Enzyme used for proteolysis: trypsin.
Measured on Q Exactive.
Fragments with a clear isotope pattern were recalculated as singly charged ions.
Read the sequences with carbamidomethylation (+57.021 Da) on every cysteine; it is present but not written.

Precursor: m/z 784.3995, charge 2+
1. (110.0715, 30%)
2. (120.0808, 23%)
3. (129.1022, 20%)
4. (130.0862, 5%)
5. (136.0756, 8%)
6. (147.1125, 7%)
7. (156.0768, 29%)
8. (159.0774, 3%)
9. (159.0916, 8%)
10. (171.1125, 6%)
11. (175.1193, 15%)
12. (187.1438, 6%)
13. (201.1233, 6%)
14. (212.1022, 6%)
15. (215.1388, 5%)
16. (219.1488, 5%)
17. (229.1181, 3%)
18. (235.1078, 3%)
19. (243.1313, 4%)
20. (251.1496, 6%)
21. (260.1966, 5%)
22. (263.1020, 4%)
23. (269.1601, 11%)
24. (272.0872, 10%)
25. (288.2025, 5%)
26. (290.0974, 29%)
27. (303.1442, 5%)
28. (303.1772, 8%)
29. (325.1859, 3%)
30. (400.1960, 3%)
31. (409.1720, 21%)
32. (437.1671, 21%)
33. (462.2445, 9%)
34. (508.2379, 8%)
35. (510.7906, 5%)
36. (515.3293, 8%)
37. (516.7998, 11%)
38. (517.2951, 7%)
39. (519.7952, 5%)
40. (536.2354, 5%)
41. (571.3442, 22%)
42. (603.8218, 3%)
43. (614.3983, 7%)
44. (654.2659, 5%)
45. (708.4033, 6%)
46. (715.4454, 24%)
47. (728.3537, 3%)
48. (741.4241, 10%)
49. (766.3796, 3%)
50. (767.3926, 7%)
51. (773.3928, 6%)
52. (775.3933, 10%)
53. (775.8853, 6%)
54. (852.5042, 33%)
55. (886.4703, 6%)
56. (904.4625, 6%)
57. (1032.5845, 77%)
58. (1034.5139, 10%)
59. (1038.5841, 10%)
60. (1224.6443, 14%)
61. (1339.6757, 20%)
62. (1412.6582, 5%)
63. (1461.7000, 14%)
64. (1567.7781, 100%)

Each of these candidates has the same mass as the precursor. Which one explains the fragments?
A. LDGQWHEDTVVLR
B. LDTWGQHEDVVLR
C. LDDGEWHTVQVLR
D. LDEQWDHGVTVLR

It's C: LDDGEWHTVQVLR. Count of matched b and y ions: 4 for A, 4 for B, 11 for C and 4 for D.

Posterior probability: 0.99
Peak identities: 175.1193 is y(1), 288.2025 is y(2), 515.3293 is y(4), 614.3983 is y(5), 715.4454 is y(6), 852.5042 is y(7), 1038.5841 is y(8), 519.7952 is y(8) 2+, 1224.6443 is y(10), 1339.6757 is y(11), 229.1181 is b(2), 510.7906 is y(8)-H2O 2+, 603.8218 is y(10)-H2O 2+, 201.1233 is a(2), 775.3933 is p-H2O 2+, 775.8853 is p-NH3 2+, 1567.7781 is p, 110.0715 is Imm-H, 159.0916 is Imm-W